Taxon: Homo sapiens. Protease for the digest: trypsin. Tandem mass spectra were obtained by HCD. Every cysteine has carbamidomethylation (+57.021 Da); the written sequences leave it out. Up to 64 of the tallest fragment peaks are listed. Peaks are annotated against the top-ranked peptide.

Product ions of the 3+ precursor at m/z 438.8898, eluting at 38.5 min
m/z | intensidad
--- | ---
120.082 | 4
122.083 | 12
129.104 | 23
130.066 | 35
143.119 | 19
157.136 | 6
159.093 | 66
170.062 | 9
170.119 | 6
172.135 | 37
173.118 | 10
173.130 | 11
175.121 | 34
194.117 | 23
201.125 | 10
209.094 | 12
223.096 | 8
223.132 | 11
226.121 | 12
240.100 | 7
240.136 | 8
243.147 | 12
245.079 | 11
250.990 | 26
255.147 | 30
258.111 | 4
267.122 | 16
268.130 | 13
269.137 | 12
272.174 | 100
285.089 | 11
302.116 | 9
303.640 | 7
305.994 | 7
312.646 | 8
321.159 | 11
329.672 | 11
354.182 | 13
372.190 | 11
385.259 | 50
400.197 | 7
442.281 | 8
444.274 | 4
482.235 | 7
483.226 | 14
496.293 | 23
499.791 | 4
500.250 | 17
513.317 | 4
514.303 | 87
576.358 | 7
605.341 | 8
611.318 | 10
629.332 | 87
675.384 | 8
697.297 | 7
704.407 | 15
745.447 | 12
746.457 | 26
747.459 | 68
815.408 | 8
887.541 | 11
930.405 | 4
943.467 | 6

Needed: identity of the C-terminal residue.
Arginine (R)

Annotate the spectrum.
175.121 [y1 +R] | 272.174 [y2 +P] | 385.259 [y3 +L] | 514.303 [y4 +Q[Deamidated]] | 629.332 [y5 +D] | 815.408 [y6 +W] | 943.467 [y7 +Q] | 243.147 [b2 +NK] | 372.190 [b3 +E] | 500.250 [b4 +Q] | 930.405 [b7 +WDQ[Deamidated]] | 255.147 [y2-17] | 496.293 [y4-18] | 611.318 [y5-18] | 226.121 [b2-17] | 354.182 [b3-18] | 482.235 [b4-18] | 483.226 [b4-17] | 240.100 [internal EQ-18] | 245.079 [internal DQ[Deamidated]] | 258.111 [internal EQ] | 302.116 [internal WD] | 159.093 [imm(W)]

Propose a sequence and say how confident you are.
NKEQWDQ[Deamidated]LPR [99%]

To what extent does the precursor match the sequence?
The calculated m/z is 438.8861, so the error is +8.5 ppm.